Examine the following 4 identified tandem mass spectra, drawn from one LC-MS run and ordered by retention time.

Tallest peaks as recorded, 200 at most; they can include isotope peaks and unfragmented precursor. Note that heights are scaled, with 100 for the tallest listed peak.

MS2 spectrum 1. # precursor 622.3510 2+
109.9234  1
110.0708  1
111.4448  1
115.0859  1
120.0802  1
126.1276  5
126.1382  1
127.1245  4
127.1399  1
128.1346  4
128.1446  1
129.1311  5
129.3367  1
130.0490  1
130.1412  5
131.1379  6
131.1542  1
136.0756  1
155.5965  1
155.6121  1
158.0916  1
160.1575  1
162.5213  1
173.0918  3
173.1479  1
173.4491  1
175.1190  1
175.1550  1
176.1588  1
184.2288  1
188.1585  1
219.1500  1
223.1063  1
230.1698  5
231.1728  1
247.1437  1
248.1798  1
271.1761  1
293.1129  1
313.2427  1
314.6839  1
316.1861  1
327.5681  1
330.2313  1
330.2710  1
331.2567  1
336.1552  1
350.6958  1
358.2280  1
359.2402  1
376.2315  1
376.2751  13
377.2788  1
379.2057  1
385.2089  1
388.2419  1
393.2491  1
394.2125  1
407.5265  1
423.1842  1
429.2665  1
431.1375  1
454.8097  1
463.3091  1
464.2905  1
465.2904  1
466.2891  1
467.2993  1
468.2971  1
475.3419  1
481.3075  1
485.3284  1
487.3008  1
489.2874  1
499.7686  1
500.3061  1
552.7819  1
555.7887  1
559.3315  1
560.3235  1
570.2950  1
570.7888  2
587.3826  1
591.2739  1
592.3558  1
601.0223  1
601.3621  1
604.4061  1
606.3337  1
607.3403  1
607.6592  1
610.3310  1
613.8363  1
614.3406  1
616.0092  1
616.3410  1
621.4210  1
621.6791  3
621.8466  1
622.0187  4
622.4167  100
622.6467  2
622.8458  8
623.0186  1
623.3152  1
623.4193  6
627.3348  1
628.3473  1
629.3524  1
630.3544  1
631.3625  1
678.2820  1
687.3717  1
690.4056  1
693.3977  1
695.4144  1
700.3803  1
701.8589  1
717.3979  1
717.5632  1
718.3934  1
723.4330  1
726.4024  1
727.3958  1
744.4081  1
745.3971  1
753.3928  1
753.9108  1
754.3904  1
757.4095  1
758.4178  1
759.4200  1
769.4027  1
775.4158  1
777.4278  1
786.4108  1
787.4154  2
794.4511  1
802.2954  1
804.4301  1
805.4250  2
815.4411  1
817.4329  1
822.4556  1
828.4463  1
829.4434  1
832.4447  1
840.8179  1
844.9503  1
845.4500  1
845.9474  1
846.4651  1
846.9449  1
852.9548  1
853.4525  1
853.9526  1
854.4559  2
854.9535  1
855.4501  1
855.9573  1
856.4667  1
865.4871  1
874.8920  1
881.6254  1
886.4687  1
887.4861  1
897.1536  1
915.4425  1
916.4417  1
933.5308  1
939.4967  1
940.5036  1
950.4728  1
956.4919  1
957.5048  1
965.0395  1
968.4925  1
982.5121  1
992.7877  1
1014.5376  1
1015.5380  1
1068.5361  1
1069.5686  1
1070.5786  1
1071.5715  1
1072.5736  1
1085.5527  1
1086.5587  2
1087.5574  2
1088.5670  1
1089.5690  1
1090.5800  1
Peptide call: (tmt)-QAAQEAQIR 90%
Molecular formula: C49[13C]4H91N16[15N]O17 | Explained intensity: 18% | Bonds covered: 8 of 8
Marked peaks: 131.14 = reporter ion; 129.13 = reporter ion; 126.13 = reporter ion; 130.14 = reporter ion; 230.17 = whole tag; 128.13 = reporter ion; 127.12 = reporter ion; 175.12 = y1; 886.47 = y8; 956.49 = b7; 358.23 = b1; 757.41 = b5; 828.45 = b6; 613.84 = p-17^2; 500.31 = b3; 1069.57 = b8; 815.44 = y7; 487.30 = y4; 726.40 = y6-18; 616.34 = y5; 429.27 = b2; 758.42 = b5 13C; 614.34 = p-17^2 13C; 744.41 = y6; 158.09 = y1-17; 1070.58 = b8 13C; 231.17 = whole tag 13C; 330.23 = a1; 759.42 = b5 13C2; 271.18 = y2-17; 829.44 = b6 13C; 127.14 = reporter ion

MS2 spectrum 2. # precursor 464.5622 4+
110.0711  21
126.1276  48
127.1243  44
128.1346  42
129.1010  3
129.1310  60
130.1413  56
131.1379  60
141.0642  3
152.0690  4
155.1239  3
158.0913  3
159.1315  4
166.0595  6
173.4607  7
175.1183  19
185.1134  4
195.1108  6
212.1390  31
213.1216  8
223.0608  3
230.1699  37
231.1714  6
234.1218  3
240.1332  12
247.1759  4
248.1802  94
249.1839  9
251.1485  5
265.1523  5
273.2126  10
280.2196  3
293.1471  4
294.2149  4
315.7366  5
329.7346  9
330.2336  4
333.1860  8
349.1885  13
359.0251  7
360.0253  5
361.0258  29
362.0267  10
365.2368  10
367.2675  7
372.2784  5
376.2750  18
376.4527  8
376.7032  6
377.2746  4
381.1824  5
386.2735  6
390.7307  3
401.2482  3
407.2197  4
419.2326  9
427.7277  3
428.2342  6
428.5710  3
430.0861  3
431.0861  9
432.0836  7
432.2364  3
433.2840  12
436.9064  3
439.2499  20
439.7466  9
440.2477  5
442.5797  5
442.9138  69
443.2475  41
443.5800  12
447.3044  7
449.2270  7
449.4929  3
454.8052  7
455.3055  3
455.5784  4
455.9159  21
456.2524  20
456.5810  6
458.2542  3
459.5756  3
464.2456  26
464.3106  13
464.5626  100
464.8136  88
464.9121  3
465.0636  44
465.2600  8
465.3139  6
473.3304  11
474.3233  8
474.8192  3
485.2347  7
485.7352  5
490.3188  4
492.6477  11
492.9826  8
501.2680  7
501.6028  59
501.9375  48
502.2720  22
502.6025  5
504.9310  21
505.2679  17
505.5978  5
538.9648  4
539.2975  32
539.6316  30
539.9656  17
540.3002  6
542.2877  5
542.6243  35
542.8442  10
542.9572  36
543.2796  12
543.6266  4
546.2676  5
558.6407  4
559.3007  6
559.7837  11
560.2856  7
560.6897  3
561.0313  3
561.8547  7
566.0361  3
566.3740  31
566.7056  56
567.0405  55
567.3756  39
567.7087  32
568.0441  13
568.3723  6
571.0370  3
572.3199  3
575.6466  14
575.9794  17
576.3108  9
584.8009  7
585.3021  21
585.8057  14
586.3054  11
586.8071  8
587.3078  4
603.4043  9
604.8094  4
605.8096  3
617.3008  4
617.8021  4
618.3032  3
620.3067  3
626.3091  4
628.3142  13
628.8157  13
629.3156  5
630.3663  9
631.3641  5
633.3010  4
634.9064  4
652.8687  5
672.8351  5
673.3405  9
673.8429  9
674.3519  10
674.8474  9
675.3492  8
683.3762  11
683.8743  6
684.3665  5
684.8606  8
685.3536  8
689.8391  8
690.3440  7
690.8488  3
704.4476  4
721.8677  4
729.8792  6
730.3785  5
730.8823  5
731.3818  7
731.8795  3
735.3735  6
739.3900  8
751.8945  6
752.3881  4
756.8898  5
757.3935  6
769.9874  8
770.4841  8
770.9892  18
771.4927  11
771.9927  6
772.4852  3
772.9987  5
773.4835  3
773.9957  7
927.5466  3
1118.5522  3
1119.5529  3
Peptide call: (tmt)-K(tmt)AIHVDK(tmt)K(tmt) 90%
Molecular formula: C74[13C]16H155N17[15N]4O19 | Explained intensity: 27% | Bonds covered: 6 of 7
Marked peaks: 464.56 = p^4; 464.81 = p^4 13C; 129.13 = reporter ion; 131.14 = reporter ion; 130.14 = reporter ion; 126.13 = reporter ion; 127.12 = reporter ion; 465.06 = p^4 13C2; 128.13 = reporter ion; 230.17 = whole tag; 110.07 = immonium H; 376.28 = y1; 542.84 = y5^2; 329.73 = b2^2; 474.32 = y4^2; 454.81 = b4^2; 561.85 = b6^2; 367.27 = y2^2; 386.27 = b3^2; 465.31 = p^4 13C3; 231.17 = whole tag 13C; 294.21 = b1^2; 377.27 = y1 13C; 330.23 = b2^2 13C; 634.91 = y7^2; 455.31 = b4^2 13C

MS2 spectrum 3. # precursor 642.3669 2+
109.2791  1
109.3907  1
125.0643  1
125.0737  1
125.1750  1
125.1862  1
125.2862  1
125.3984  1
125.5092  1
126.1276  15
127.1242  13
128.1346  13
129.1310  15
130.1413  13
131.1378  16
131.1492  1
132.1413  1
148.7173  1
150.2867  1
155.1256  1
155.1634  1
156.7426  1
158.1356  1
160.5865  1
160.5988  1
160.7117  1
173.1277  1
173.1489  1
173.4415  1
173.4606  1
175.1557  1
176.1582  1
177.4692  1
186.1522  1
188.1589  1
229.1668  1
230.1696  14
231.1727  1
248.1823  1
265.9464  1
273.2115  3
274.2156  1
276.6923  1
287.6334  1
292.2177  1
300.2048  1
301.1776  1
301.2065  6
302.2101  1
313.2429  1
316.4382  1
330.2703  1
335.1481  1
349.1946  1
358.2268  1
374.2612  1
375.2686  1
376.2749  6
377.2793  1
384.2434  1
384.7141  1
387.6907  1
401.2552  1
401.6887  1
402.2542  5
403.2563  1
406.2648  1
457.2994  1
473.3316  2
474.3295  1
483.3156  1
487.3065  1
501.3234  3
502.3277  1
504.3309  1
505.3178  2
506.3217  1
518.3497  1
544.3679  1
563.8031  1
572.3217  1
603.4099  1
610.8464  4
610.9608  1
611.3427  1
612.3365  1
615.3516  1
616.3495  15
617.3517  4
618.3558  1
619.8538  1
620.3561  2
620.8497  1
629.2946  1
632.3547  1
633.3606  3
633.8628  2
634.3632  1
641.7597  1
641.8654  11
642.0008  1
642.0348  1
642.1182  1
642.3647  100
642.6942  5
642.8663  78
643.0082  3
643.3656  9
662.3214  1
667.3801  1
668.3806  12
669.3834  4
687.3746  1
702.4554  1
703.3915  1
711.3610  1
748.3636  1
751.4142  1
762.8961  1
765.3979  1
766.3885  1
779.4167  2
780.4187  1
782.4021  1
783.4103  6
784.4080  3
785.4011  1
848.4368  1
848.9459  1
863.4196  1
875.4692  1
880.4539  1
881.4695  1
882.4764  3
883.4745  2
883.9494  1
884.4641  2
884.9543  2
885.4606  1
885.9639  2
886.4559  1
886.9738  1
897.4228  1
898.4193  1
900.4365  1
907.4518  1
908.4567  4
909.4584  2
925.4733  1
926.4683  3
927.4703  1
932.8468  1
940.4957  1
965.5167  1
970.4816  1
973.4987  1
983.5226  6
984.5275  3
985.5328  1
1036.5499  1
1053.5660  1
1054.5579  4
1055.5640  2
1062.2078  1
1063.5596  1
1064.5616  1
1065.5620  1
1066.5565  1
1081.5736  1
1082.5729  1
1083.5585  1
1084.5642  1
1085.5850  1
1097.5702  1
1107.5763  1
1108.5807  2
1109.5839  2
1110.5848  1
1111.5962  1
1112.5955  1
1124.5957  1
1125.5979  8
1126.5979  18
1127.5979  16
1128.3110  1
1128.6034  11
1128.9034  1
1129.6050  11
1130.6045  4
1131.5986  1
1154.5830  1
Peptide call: (tmt)-ATVDYEK(tmt) 99%
Molecular formula: C52[13C]8H96N10[15N]2O18 | Explained intensity: 71% | Bonds covered: 6 of 6
Marked peaks: 642.36 = p^2; 642.87 = p^2 13C; 131.14 = reporter ion; 129.13 = reporter ion; 126.13 = reporter ion; 616.35 = b4; 230.17 = whole tag; 130.14 = reporter ion; 127.12 = reporter ion; 128.13 = reporter ion; 668.38 = y3; 643.37 = p^2 13C2; 376.27 = y1; 301.21 = b1; 783.41 = y4; 983.52 = y6; 402.25 = b2; 908.46 = b6; 669.38 = y3 13C; 617.35 = b4 13C; 984.53 = y6 13C; 273.21 = a1; 882.48 = y5; 501.32 = b3; 633.36 = p-18^2; 784.41 = y4 13C; 505.32 = y2; 779.42 = b5; 473.33 = a3; 633.86 = p-18^2 13C; 909.46 = b6 13C; 883.47 = y5 13C; 231.17 = whole tag 13C; 780.42 = b5 13C; 374.26 = a2; 377.28 = y1 13C; 403.26 = b2 13C; 302.21 = b1 13C; 751.41 = a5; 483.32 = b3-18; 634.36 = p-18^2 13C2; 985.53 = y6 13C2; 384.24 = b2-18; 502.33 = b3 13C; 274.22 = a1 13C; 131.15 = reporter ion; 506.32 = y2 13C; 965.52 = y6-18; 132.14 = reporter ion 13C; 766.39 = y4-17; 765.40 = y4-18; 618.36 = b4 13C2; 487.31 = y2-18

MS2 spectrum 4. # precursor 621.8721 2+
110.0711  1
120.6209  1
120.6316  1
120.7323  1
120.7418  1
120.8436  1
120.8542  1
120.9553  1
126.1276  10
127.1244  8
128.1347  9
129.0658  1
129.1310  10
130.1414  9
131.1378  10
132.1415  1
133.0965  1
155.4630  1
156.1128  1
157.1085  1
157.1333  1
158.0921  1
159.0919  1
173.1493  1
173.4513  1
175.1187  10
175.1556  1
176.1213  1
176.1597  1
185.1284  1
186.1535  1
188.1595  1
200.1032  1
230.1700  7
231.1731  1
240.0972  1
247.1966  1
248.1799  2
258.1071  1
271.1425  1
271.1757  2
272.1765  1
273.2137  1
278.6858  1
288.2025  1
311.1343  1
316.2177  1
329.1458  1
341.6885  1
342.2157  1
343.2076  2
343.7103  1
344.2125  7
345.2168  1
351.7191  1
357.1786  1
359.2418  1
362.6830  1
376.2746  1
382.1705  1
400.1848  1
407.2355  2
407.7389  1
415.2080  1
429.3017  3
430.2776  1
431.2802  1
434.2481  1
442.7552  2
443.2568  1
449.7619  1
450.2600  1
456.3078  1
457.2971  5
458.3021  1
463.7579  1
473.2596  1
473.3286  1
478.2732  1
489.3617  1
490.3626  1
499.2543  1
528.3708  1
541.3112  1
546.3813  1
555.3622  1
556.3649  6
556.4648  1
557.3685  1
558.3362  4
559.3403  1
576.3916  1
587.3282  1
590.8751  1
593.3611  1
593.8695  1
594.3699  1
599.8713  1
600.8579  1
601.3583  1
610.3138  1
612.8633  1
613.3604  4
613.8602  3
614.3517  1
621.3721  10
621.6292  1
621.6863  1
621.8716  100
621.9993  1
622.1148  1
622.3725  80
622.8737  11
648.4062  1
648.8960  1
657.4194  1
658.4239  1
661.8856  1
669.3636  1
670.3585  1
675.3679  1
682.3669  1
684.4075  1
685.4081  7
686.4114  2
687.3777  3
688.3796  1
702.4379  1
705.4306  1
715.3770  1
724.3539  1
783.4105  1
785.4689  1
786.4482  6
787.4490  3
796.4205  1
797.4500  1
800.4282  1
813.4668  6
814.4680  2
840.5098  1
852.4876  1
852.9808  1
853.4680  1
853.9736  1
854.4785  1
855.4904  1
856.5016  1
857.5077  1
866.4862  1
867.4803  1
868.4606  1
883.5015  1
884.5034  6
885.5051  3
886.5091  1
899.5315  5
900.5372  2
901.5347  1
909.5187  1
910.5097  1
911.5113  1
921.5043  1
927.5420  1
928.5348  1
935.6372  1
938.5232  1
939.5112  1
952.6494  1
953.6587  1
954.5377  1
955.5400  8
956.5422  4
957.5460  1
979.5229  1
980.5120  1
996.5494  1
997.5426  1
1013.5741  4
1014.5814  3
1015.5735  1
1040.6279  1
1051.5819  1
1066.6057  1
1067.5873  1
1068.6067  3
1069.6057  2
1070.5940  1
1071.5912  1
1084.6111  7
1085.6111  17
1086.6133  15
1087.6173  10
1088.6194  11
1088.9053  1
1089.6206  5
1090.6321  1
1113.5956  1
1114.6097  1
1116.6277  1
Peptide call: (tmt)-NIVEQAAIR 99%
Molecular formula: C51[13C]4H96N15[15N]O16 | Explained intensity: 72% | Bonds covered: 8 of 8
Marked peaks: 621.87 = p^2; 622.37 = p^2 13C; 622.87 = p^2 13C2; 126.13 = reporter ion; 131.14 = reporter ion; 175.12 = y1; 129.13 = reporter ion; 130.14 = reporter ion; 128.13 = reporter ion; 127.12 = reporter ion; 955.54 = b7; 230.17 = whole tag; 344.21 = b1; 685.41 = b4; 786.45 = y7; 556.36 = b3; 884.50 = b6; 813.47 = b5; 457.30 = b2; 899.53 = y8; 558.34 = y5; 613.36 = p-17^2; 956.54 = b7 13C; 613.86 = p-17^2 13C; 687.38 = y6; 885.51 = b6 13C; 429.30 = a2; 787.45 = y7 13C; 900.54 = y8 13C; 271.18 = y2-17; 814.47 = b5 13C; 686.41 = b4 13C; 316.22 = a1; 557.37 = b3 13C; 158.09 = y1-17; 612.86 = p-18^2; 559.34 = y5 13C; 688.38 = y6 13C; 458.30 = b2 13C; 342.22 = y3-17; 258.11 = int. EQ; 430.28 = y4; 345.22 = b1 13C; 359.24 = y3; 240.10 = int. EQ-18; 288.20 = y2; 541.31 = y5-17; 927.54 = a7; 185.13 = int. AI; 176.12 = y1 13C; 157.13 = int. AI-28; 785.47 = a5; 272.18 = y2-17 13C; 311.13 = int. EQA-18; 867.48 = b6-17; 231.17 = whole tag 13C; 132.14 = reporter ion 13C; 886.51 = b6 13C2; 157.11 = y1-18; 357.18 = int. VEQ; 200.10 = int. QA; 957.55 = b7 13C2; 866.49 = b6-18; 400.18 = int. EQAA; 528.37 = a3; 271.14 = int. QAA; 329.15 = int. EQA; 669.36 = y6-18; 670.36 = y6-17; 431.28 = y4 13C; 901.53 = y8 13C2

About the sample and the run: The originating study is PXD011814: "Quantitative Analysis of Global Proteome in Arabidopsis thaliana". Source organism: Arabidopsis thaliana. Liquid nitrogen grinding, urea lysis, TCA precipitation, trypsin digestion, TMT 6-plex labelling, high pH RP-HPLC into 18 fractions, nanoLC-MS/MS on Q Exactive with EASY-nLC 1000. Sample details: material: seedling. Proteins were digested with trypsin. The fragmentation method was HCD, and the measurements were made on Q Exactive.